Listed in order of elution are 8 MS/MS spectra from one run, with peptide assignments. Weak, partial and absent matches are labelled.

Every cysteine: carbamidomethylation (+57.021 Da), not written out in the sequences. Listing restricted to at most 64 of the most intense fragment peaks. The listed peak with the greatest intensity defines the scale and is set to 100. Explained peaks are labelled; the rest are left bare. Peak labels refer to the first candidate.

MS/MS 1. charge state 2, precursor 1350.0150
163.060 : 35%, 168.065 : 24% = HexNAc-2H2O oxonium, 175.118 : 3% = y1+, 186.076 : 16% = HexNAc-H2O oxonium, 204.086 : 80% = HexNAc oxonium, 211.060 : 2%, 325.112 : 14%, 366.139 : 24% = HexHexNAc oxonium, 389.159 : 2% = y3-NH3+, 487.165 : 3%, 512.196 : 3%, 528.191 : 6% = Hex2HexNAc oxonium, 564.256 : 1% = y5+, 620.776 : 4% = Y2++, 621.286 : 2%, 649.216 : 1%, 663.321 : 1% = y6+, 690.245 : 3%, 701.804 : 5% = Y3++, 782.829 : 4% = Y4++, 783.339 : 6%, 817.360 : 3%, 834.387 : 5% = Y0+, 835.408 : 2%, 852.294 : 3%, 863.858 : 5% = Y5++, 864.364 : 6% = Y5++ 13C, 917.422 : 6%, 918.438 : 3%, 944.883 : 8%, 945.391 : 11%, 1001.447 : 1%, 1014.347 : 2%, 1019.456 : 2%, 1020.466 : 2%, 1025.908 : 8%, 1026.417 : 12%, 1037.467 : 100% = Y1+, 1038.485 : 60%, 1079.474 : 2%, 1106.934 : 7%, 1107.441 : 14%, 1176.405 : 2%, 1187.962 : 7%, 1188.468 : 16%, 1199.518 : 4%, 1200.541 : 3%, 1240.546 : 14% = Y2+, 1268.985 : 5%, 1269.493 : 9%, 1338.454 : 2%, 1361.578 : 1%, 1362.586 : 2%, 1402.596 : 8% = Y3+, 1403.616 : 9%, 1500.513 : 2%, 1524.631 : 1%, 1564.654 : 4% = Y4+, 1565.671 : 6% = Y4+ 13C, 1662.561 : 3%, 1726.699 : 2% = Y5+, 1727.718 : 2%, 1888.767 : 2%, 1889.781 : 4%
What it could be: {"GNVSACAR with an N-glycan of about 1865 Da, composition not settled": "90%"}

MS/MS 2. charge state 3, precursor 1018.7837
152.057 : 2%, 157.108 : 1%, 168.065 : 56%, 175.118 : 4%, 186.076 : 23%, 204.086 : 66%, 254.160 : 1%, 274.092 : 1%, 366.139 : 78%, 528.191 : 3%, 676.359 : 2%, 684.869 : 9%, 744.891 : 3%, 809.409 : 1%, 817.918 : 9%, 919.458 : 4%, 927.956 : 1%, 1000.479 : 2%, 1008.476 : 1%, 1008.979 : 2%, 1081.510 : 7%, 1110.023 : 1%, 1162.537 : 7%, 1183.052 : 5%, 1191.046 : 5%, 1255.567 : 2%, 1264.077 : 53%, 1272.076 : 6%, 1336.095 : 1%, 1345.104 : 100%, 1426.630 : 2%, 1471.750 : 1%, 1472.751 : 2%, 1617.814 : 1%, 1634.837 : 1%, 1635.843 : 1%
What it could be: no confident match

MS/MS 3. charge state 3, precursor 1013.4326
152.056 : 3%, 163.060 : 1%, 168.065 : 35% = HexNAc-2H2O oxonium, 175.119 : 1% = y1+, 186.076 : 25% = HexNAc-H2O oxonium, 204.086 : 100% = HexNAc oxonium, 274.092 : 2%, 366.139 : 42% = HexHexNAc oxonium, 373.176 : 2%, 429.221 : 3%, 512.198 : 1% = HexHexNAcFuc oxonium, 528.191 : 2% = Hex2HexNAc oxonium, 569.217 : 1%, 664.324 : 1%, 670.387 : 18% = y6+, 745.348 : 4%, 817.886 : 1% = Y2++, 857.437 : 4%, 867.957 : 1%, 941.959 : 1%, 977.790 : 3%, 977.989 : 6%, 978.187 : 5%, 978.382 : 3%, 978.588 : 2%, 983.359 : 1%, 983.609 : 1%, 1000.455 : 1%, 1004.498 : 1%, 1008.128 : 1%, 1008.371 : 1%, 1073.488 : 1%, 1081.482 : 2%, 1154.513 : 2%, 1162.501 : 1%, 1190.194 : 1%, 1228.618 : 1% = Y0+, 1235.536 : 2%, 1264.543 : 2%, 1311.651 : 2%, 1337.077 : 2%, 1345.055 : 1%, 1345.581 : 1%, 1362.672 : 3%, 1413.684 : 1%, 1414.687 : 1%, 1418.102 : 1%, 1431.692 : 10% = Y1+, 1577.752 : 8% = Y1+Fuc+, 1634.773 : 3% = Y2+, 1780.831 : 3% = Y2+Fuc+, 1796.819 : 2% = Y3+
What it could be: {"EN[+1809.6661]ISDPTSPLR": "90%"}
Cleavages seen: 2 of 10
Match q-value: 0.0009
Residues the ladder does not order: E1-D5, P6-L10

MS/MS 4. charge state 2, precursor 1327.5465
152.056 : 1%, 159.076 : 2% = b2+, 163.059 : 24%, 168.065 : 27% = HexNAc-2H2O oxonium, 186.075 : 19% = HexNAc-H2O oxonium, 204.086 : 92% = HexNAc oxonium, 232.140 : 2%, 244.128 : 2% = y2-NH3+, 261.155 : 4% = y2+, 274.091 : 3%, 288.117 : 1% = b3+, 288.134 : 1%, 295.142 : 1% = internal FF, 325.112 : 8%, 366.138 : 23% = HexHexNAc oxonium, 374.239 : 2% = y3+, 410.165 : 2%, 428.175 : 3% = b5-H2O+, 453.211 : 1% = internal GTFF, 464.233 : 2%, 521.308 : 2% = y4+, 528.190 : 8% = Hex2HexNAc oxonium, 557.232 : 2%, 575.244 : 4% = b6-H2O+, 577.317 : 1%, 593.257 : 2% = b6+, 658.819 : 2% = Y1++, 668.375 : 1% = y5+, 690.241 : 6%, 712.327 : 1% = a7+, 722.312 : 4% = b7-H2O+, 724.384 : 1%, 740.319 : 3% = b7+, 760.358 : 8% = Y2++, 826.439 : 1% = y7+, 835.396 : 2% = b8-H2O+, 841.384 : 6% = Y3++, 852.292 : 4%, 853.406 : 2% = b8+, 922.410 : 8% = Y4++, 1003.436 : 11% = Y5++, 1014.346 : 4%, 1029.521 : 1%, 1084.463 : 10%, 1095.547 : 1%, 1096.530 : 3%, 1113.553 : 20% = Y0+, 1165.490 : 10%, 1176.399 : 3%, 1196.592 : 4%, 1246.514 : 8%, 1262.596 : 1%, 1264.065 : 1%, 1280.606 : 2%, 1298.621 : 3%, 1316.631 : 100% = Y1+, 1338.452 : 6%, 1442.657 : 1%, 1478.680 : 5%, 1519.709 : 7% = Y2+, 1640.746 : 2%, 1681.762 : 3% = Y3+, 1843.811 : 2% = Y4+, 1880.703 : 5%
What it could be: {"SAEGTFFIN[+1540.5285]K": "90%"}
Cleavages seen: 6 of 9
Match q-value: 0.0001
Residues the ladder does not order: S1-A2, G4-T5, N9-K10

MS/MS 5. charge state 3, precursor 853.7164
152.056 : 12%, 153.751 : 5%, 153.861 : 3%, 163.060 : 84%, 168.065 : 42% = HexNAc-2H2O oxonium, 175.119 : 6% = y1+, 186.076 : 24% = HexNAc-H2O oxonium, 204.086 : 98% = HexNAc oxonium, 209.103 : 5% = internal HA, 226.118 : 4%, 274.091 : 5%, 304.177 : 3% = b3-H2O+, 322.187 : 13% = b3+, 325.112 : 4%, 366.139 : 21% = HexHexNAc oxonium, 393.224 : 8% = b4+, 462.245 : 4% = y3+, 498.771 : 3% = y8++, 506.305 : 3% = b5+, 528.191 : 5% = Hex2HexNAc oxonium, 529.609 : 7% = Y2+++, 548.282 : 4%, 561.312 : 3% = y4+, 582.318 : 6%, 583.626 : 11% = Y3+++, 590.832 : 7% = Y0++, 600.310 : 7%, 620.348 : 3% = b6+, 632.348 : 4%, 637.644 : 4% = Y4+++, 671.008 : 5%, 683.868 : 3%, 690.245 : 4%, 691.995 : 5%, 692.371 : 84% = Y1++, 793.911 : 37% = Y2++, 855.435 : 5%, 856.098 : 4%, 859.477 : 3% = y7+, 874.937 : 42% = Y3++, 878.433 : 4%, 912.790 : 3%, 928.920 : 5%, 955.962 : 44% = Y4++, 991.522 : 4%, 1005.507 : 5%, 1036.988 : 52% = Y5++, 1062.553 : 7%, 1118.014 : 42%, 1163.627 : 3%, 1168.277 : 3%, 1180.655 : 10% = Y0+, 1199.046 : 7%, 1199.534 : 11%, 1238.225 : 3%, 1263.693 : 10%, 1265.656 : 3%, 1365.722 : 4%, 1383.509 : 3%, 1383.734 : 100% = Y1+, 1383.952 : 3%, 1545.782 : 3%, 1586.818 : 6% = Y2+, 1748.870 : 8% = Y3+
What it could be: {"ALHALNVTWR carrying about 1378 Da of N-glycan of unsettled composition": "90%"}

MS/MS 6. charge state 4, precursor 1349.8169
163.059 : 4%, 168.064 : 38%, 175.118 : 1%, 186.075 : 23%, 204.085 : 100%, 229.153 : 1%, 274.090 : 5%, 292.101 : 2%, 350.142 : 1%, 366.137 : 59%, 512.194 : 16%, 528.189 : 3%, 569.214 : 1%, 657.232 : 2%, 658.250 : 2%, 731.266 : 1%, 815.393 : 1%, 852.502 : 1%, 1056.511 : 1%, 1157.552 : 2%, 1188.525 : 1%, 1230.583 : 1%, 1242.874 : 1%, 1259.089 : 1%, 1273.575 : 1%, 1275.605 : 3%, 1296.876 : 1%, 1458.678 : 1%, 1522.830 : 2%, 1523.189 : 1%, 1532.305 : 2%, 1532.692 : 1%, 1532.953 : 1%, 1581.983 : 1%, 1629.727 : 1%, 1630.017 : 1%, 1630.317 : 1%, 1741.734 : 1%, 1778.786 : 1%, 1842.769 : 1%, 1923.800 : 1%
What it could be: unassigned

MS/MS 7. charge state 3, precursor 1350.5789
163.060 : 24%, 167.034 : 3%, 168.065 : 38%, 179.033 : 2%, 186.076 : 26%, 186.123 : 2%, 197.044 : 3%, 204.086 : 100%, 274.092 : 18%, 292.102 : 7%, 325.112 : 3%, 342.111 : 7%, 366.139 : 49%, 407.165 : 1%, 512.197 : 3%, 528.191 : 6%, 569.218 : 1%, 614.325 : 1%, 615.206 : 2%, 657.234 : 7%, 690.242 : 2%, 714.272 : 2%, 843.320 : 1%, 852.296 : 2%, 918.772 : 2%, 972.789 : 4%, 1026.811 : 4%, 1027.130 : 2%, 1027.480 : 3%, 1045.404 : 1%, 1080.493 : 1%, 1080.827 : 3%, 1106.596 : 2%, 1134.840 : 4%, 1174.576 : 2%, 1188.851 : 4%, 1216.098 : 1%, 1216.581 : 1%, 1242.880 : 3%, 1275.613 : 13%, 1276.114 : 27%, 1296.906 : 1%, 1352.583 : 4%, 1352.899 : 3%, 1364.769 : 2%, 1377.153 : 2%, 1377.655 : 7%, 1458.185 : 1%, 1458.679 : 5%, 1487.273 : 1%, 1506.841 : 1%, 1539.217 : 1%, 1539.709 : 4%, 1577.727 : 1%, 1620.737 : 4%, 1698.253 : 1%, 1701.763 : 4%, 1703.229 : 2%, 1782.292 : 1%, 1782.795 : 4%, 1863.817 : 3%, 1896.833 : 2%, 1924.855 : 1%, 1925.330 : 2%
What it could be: unidentified

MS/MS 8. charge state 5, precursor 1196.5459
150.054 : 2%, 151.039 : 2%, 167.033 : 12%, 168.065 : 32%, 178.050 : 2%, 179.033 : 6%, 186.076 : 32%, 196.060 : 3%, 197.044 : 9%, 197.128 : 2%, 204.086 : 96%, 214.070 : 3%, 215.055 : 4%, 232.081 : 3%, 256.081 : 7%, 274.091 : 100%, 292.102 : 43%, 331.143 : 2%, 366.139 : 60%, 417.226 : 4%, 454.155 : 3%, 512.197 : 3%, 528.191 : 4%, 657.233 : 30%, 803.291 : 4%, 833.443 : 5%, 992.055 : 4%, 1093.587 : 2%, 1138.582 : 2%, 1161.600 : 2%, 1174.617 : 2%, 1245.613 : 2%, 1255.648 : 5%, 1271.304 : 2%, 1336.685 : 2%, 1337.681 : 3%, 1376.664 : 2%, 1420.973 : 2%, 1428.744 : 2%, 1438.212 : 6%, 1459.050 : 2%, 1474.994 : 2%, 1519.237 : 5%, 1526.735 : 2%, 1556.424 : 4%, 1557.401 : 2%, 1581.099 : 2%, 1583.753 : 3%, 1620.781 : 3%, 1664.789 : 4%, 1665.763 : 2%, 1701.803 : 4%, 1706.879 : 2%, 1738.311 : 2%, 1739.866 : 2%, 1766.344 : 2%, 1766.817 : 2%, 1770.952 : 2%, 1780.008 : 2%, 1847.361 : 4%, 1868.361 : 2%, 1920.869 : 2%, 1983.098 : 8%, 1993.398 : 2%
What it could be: no reliable match

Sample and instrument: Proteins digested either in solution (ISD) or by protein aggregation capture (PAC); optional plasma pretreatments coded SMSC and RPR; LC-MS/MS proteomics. For digestion, trypsin was used. MS2 fragmentation method: HCD.